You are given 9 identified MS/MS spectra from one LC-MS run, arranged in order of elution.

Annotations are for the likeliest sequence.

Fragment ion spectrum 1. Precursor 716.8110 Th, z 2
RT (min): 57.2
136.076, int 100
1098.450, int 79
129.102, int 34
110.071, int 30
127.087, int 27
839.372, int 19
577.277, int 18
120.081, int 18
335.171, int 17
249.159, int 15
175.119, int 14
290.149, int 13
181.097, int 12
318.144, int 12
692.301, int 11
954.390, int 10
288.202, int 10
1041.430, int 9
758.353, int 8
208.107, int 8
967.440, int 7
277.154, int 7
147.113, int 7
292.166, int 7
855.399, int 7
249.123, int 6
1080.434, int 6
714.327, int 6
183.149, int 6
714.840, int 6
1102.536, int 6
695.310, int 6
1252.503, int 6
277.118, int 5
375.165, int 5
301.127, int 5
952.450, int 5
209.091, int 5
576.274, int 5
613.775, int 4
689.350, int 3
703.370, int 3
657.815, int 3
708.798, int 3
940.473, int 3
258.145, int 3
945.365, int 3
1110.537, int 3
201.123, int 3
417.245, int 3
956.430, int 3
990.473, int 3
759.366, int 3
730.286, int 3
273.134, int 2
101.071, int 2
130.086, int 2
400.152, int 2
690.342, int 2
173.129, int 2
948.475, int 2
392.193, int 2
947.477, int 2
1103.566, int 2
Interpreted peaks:
m/z 175.12: y1 +R
m/z 288.20: y2 +L
m/z 417.25: y3 +E
m/z 577.28: y4 +C(cam)
m/z 692.30: y5 +D
m/z 839.37: y6 +F
m/z 954.39: y7 +D
m/z 1041.43: y8 +S
m/z 1098.45: y9 +G
m/z 613.78: y10(2+) +K
m/z 335.17: b2 +(carb)-YK
m/z 392.19: b3 +G
m/z 1080.43: y9-H2O
m/z 318.14: b2-NH3
m/z 375.17: b3-NH3
m/z 120.08: F immonium
m/z 136.08: Y immonium
Peptide call: (carb)-YKGSDFDC(cam)ELR
Certainty: near certain

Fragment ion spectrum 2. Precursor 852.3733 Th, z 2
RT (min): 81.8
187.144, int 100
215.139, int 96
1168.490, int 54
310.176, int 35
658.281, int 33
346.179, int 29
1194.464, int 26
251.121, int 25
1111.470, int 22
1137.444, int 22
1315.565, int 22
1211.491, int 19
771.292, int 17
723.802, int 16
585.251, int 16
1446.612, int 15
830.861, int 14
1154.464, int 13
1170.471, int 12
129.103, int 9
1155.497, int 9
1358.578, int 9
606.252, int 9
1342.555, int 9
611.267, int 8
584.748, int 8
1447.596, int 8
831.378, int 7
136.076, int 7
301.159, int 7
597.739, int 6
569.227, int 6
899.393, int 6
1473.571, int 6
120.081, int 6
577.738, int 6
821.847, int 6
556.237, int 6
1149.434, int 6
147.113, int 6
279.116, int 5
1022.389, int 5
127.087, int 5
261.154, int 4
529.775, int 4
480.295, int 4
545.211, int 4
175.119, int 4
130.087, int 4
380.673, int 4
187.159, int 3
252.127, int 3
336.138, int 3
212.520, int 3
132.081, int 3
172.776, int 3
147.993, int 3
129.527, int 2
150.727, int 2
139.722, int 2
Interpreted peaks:
m/z 147.11: y1 +K
m/z 310.18: y2 +Y
m/z 611.27: y5 +GED
m/z 771.29: y6 +C(cam)
m/z 899.39: y7 +K
m/z 1111.47: y9 +PD
m/z 556.24: y9(2+)
m/z 1168.49: y10 +G
m/z 584.75: y10(2+)
m/z 1315.57: y11 +F
m/z 658.28: y11(2+)
m/z 1446.61: y12 +M
m/z 723.80: y12(2+)
m/z 129.10: y1-H2O
m/z 130.09: y1-NH3
m/z 336.14: internal MFG
m/z 120.08: F immonium
m/z 136.08: Y immonium
Peptide call: (carb)-TIMFGPDKC(cam)GEDYK
Certainty: near certain

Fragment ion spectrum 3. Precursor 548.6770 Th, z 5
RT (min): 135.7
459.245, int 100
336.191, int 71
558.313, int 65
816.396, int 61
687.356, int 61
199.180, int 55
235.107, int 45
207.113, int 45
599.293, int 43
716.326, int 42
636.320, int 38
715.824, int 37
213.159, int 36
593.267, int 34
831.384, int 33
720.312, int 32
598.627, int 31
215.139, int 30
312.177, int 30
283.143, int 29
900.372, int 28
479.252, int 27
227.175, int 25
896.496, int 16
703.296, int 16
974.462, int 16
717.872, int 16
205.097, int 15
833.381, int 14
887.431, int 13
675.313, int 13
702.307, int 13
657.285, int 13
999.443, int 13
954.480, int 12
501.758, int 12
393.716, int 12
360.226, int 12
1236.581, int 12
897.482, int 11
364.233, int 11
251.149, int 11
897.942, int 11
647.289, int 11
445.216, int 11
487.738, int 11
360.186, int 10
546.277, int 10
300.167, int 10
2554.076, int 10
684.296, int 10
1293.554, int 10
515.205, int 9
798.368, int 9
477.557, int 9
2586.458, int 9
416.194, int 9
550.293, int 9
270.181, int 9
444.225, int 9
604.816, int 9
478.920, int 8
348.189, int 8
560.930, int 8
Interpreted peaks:
m/z 312.18: y2 +HR
m/z 459.25: y3 +F
m/z 558.31: y4 +V
m/z 687.36: y5 +E
m/z 816.40: y6 +E
m/z 887.43: y7 +A
m/z 444.23: y7(2+)
m/z 974.46: y8 +S
m/z 487.74: y8(2+)
m/z 647.29: y11(2+) +GDF
m/z 715.82: y12(2+) +H
m/z 477.56: y12(3+)
m/z 560.93: y14(3+) +LH
m/z 598.63: y15(3+) +L
m/z 636.32: y16(3+) +L
m/z 360.19: b3 +(carb)-STK
m/z 720.31: b7
m/z 702.31: b7-H2O
m/z 703.30: b7-NH3
m/z 364.23: internal LLH
m/z 716.33: y12(2+) isotope
Peptide call: (carb)-STKSGDTLLLLHHGDFSAEEVFHR
Certainty: near certain

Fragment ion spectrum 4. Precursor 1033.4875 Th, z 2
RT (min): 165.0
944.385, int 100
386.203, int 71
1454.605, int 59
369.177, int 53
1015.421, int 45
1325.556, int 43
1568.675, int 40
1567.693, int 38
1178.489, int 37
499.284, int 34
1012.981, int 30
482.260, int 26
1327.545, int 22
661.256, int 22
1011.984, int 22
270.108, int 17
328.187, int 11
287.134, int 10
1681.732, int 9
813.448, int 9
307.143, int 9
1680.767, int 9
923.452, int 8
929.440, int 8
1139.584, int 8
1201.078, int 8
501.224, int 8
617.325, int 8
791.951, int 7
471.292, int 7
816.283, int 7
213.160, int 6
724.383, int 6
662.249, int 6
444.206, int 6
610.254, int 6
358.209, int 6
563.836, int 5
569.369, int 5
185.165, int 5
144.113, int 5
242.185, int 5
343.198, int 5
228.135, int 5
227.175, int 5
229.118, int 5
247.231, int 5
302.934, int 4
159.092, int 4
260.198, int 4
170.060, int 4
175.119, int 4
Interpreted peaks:
m/z 307.14: y2 +C(cam)K
m/z 444.21: y3 +H
m/z 501.22: y4 +G
m/z 661.26: y5 +C(cam)
m/z 944.39: y7 +PW
m/z 1015.42: y8 +A
m/z 1178.49: y9 +Y
m/z 1325.56: y10 +F
m/z 1454.61: y11 +E
m/z 1567.69: y12 +I
m/z 1680.77: y13 +L
m/z 287.13: b2 +(carb)-KD
m/z 386.20: b3 +V
m/z 499.28: b4 +L
m/z 270.11: b2-NH3
m/z 369.18: b3-NH3
m/z 482.26: b4-NH3
m/z 724.38: b6-NH3
m/z 144.11: a1
m/z 358.21: a3
m/z 471.29: a4
m/z 185.17: internal VL-CO
m/z 213.16: internal VL
m/z 227.18: internal LI
m/z 328.19: internal DVL
m/z 159.09: W immonium
Peptide call: (carb)-KDVLIEFYAPWC(cam)GHC(cam)K
Certainty: near certain

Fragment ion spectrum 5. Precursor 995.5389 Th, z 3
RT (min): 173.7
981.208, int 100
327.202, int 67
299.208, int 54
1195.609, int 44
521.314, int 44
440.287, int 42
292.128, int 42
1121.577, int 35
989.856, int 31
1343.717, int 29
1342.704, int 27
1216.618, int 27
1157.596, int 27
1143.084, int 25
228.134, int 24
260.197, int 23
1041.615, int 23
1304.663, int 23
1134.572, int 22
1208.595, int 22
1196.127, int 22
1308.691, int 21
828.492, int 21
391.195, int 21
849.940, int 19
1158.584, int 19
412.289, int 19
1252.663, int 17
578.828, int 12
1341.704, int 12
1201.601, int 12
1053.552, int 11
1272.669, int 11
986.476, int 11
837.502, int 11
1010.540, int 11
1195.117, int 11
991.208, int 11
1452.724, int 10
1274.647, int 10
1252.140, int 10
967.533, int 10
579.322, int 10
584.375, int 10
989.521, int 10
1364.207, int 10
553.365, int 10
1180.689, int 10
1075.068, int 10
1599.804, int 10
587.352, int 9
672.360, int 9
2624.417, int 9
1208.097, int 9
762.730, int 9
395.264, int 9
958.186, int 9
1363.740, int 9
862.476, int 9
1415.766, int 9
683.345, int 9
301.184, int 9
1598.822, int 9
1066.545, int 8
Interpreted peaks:
m/z 260.20: y2 +IK
m/z 584.38: y5 +PQV
m/z 828.49: y7 +PF
m/z 1041.62: y9 +GR
m/z 521.31: y9(2+)
m/z 578.83: y10(2+) +D
m/z 1342.70: y12 +AD
m/z 1143.08: y19(2+)
m/z 1216.62: y20(2+) +F
m/z 228.13: b3 +IGG
m/z 327.20: b4 +V
m/z 440.29: b5 +I
m/z 553.37: b6 +L
m/z 837.50: b8 +FH
m/z 1180.69: b11 +ETL
m/z 1343.72: b12 +Y
m/z 672.36: b12(2+)
m/z 1134.57: y19-NH3(2+)
m/z 1208.10: y20-NH3(2+)
m/z 1304.66: b23-H2O(2+)
m/z 299.21: a4
m/z 412.29: a5
m/z 989.52: prec-H2O(3+)
m/z 989.86: prec-NH3(3+)
m/z 292.13: internal YQ
m/z 1208.60: y20-NH3(2+) isotope
Peptide call: IGGVILFHETLYQK(carb)ADDGRPFPQVIK
Certainty: near certain

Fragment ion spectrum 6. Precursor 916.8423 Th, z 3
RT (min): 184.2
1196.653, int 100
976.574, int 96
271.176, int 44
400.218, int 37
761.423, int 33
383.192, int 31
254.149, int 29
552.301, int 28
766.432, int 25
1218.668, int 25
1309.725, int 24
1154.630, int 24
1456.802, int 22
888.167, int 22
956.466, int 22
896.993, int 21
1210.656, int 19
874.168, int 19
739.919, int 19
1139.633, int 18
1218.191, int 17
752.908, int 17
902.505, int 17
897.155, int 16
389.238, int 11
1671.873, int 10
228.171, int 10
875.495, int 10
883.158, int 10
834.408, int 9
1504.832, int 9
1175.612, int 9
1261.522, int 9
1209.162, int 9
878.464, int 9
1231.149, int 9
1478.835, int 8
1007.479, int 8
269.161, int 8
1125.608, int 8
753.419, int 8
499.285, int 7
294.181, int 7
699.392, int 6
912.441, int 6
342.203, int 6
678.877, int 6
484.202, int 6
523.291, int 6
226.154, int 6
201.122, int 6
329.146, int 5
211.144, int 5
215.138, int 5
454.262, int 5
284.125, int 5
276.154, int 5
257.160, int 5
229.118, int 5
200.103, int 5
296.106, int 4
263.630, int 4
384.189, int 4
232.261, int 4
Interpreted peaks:
m/z 276.15: y2 +EK
m/z 389.24: y3 +L
m/z 552.30: y4 +Y
m/z 766.43: y6 +TL
m/z 976.57: y8 +PI
m/z 1139.63: y9 +Y
m/z 1196.65: y10 +G
m/z 1309.73: y11 +L
m/z 1456.80: y12 +F
m/z 1671.87: y14 +SQ
m/z 342.20: b6(2+)
m/z 878.46: b15-NH3(2+)
Peptide call: QVKEVVEKHSQFLGYPITLYLEK
Certainty: near certain

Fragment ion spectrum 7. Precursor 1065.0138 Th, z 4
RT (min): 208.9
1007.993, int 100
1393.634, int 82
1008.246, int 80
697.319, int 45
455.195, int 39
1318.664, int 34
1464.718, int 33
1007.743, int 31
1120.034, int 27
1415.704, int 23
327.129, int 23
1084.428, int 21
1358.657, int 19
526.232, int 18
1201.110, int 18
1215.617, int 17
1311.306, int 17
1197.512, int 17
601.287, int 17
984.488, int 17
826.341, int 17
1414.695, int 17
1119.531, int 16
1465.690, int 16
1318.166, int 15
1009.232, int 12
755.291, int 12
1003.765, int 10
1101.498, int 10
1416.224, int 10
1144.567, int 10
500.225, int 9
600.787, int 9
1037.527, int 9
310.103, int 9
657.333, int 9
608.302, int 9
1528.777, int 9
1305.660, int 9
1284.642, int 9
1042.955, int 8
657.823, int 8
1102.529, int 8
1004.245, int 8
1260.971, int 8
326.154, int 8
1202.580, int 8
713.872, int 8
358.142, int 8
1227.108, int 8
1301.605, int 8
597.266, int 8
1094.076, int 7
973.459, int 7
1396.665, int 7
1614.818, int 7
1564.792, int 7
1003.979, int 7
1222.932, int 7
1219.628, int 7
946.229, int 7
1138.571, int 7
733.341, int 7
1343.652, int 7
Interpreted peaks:
m/z 500.23: y4
m/z 1084.43: y9
m/z 1197.51: y10 +L
m/z 1393.63: y12 +PV
m/z 697.32: y12(2+)
m/z 1119.53: y21(2+)
m/z 1301.61: y24(2+) +LNH
m/z 1414.70: y26(2+) +II
m/z 1144.57: y32(3+)
m/z 1007.74: y38(4+)
m/z 327.13: b3 +NDP
m/z 755.29: b7
m/z 826.34: b8 +A
m/z 310.10: b3-NH3
m/z 326.15: internal PPM
m/z 358.14: internal PME
m/z 455.20: internal PPME
m/z 526.23: internal PPMEA
m/z 597.27: internal PPMEAA
m/z 1007.99: y38(4+) isotope
m/z 1008.25: y38(4+) 2nd isotope
m/z 1120.03: y21(2+) isotope
Peptide call: NDPPMEAAGFTAQVIILNHPGQISAGYAPVLDC(cam)HTAHIAC(cam)
Certainty: very likely

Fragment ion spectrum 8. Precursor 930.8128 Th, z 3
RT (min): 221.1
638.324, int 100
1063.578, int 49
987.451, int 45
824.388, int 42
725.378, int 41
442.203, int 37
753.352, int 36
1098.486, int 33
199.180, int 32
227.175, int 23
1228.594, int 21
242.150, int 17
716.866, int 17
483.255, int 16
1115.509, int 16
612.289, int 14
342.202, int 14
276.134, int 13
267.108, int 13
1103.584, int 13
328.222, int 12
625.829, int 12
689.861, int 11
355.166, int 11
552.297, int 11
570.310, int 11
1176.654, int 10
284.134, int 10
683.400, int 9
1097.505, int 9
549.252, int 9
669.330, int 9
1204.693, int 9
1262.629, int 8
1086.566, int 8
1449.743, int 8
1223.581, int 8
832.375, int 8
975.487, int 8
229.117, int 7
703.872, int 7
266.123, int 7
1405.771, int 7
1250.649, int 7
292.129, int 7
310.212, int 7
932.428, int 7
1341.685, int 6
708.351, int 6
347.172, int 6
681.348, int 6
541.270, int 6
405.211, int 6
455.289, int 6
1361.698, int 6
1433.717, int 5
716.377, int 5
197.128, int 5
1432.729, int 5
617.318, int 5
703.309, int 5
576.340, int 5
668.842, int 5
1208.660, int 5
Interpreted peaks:
m/z 284.13: y2 +QH
m/z 442.20: y4 +SA
m/z 541.27: y5 +V
m/z 638.32: y6 +P
m/z 753.35: y7 +D
m/z 824.39: y8 +A
m/z 987.45: y9 +Y
m/z 1115.51: y10 +Q
m/z 1228.59: y11 +L
m/z 1341.69: y12 +L
m/z 227.18: b2 +II
m/z 328.22: b3 +T
m/z 576.34: b5 +FT
m/z 1103.58: b9
m/z 552.30: b9(2+)
m/z 1250.65: b10 +F
m/z 625.83: b10(2+)
m/z 689.86: b11(2+) +Q
m/z 1449.74: b12 +A
m/z 725.38: b12(2+)
m/z 266.12: y2-H2O
m/z 267.11: y2-NH3
m/z 1097.51: y10-H2O
m/z 1098.49: y10-NH3
m/z 549.25: y10-H2O(2+)
m/z 1223.58: y21-NH3(2+)
m/z 310.21: b3-H2O
m/z 617.32: b10-NH3(2+)
m/z 681.35: b11-NH3(2+)
m/z 1432.73: b12-NH3
m/z 716.38: b12-H2O(2+)
m/z 716.87: b12-NH3(2+)
m/z 199.18: a2
m/z 197.13: internal PV
m/z 242.15: internal LQ
m/z 276.13: internal QF
m/z 292.13: internal QY
m/z 347.17: internal FQA
m/z 405.21: internal LQY
m/z 483.26: internal PVSAQ
Peptide call: IITFTK(carb)NNQFQALLQYADPVSAQH
Certainty: near certain

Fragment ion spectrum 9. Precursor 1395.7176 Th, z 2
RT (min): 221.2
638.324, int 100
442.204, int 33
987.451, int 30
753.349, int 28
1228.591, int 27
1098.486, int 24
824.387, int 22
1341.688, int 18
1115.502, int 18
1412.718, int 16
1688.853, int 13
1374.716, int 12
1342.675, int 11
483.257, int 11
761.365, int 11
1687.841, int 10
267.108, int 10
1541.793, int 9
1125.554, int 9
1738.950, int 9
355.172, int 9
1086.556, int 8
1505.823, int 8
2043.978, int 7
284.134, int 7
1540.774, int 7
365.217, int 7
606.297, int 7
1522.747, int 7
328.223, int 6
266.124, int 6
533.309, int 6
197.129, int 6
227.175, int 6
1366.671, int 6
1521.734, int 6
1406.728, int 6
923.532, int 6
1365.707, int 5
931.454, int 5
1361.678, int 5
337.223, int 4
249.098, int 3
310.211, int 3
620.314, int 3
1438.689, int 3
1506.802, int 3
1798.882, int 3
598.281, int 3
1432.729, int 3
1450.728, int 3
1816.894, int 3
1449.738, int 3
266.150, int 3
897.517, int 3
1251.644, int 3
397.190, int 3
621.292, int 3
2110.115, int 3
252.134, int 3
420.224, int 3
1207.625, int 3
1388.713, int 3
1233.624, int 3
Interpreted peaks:
m/z 284.13: y2 +QH
m/z 355.17: y3 +A
m/z 442.20: y4 +S
m/z 638.32: y6 +PV
m/z 753.35: y7 +D
m/z 824.39: y8 +A
m/z 987.45: y9 +Y
m/z 1115.50: y10 +Q
m/z 1228.59: y11 +L
m/z 1341.69: y12 +L
m/z 1412.72: y13 +A
m/z 1540.77: y14 +Q
m/z 1687.84: y15 +F
m/z 2043.98: y18 +NNQ
m/z 227.18: b2 +II
m/z 328.22: b3 +T
m/z 1449.74: b12
m/z 266.12: y2-H2O
m/z 267.11: y2-NH3
m/z 620.31: y6-H2O
m/z 621.29: y6-NH3
m/z 1098.49: y10-NH3
m/z 1522.75: y14-H2O
m/z 1798.88: y16-NH3
m/z 310.21: b3-H2O
m/z 1086.56: b9-NH3
m/z 1233.62: b10-NH3
m/z 1361.68: b11-NH3
m/z 1432.73: b12-NH3
m/z 197.13: internal PV
m/z 420.22: internal FTK(carb)
m/z 483.26: internal PVSAQ
m/z 1688.85: y15 isotope
Peptide call: IITFTK(carb)NNQFQALLQYADPVSAQH
Certainty: near certain

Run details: Taxon: Homo sapiens. Sample conditions: strain: LoVo. Fragmentation type: HCD.